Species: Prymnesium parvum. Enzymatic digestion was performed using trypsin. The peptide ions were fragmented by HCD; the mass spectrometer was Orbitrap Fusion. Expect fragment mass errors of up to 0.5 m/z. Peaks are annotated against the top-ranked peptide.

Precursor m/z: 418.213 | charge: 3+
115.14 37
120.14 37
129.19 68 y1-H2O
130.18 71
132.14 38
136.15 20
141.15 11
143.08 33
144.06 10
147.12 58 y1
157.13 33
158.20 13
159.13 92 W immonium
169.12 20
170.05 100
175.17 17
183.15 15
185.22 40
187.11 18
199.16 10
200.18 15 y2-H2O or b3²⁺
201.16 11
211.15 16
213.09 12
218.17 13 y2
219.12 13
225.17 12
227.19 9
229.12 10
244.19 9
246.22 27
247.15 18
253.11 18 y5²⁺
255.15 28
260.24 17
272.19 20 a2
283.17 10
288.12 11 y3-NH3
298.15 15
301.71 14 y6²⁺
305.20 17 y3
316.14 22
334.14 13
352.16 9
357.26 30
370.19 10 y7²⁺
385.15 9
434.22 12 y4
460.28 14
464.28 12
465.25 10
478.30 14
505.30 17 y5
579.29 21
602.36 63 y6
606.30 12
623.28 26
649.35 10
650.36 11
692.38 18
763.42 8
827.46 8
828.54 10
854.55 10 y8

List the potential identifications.
WLVDHPAESAK (prob. 99%)

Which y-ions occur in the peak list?
y1, y2, y3, y4, y5, y6, y7 and y8.

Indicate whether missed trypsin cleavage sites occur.
The peptide contains none.

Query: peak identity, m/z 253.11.
The signal at m/z 253.11 is annotated y5²⁺: the last 5 residues (AESAK), charge 2+.

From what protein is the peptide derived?
Uroporphyrinogen decarboxylase (AB1Y20_015118, A0AB34JZU2), residues 249 to 259.